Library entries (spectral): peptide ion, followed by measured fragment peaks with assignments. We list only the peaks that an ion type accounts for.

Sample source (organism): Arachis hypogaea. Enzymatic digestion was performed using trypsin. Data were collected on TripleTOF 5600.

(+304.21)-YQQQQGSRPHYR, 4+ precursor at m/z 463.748
175.1158 → 78 y(1)
338.1793 → 29 y(2)
440.2806 → 43 a(1)
468.2747 → 88 b(1)
475.2462 → 17 y(3)
556.2803 → 28 y(9)-NH3++
572.2986 → 100 y(4)
596.3332 → 55 b(2)
724.3986 → 16 b(3)
798.4120 → 14 y(6)-NH3
855.4299 → 25 y(7)-NH3
872.4457 → 29 y(7)
982.4974 → 12 y(8)-H2O
983.4616 → 13 y(8)-NH3
1000.5092 → 45 y(8)
1128.5555 → 37 y(9)
1239.5889 → 17 y(10)-NH3
1256.6324 → 23 y(10)
1367.6461 → 16 y(11)-NH3
1384.6996 → 12 y(11)
Reliability: 99%

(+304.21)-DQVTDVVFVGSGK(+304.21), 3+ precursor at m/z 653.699
420.2459 → 17 b(1)
451.3197 → 84 y(1)
548.3000 → 17 b(2)
619.3788 → 21 a(3)
634.3781 → 17 y(4)-H2O
647.3705 → 35 b(3)
748.4229 → 19 b(4)
751.4733 → 14 y(5)
863.4453 → 100 b(5)
1061.5848 → 26 b(7)
Reliability: 99%